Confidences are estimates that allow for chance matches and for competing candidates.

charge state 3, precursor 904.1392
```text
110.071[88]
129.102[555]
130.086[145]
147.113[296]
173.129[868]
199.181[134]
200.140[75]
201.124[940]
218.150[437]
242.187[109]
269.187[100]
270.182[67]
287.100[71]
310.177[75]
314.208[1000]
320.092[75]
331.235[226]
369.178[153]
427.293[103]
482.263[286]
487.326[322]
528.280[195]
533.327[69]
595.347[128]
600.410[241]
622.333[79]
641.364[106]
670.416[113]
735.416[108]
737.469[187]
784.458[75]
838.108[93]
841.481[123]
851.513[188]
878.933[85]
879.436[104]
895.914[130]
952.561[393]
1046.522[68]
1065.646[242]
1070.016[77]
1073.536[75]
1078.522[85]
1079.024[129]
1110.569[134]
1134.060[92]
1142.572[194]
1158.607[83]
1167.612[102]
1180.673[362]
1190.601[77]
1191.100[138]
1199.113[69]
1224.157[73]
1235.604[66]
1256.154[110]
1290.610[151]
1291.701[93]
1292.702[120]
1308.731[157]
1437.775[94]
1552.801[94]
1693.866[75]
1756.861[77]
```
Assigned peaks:
- 147.113: y1+ +K
- 218.150: y2+ +A
- 331.235: y3+ +I
- 487.326: y5+ +GV
- 600.410: y6+ +L
- 737.469: y7+ +H
- 851.513: y8+ +N
- 952.561: y9+ +T
- 1065.646: y10+ +L
- 533.327: y10++
- 1180.673: y11+ +D
- 1308.731: y12+ +Q
- 1437.775: y13+ +E
- 1552.801: y14+ +D
- 1756.861: y16+ +GM(ox)
- 878.933: y16++
- 1078.522: y20++
- 1142.572: y21++ +K
- 1199.113: y22++ +I
- 201.124: b2+ +SI
- 314.208: b3+ +L
- 427.293: b4+ +I
- 670.416: b6+ +KD
- 784.458: b7+ +N
- 841.481: b8+ +G
- 1190.601: b22++
- 129.102: y1-H2O+
- 130.086: y1-NH3+
- 200.140: y2-H2O+
- 1291.701: y12-NH3+
- 1046.522: y20-CH4SO++
- 1070.016: y20-NH3++
- 1110.569: y21-CH4SO++
- 1134.060: y21-NH3++
- 173.129: a2+
- 242.187: IK internal
- 270.182: LGV internal
- 287.100: DNG internal
- 320.092: GM(ox)D internal
- 110.071: imm(H)
- 879.436: y16++ M+1
- 1079.024: y20++ M+1
- 1191.100: b22++ M+1
- 1292.702: y12-NH3+ M+1
What it could be:
* SILIKDNGIGM(ox)DEQDLTNHLGVIAK (99%)
Formula: C116H196N32O40S
Calculated monoisotopic mass: 2709.4007 Da
Backbone bonds with an ion: 21 of 24
Observed mass: 2709.396 Da

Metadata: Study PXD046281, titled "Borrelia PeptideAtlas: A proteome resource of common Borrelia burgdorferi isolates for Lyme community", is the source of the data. The sample material stems from Borreliella burgdorferi. Sample details: run type: fraction series; strain: B31-5A4; extract: total proteome, high pH reversed-phase fractionation; fraction: fraction 5.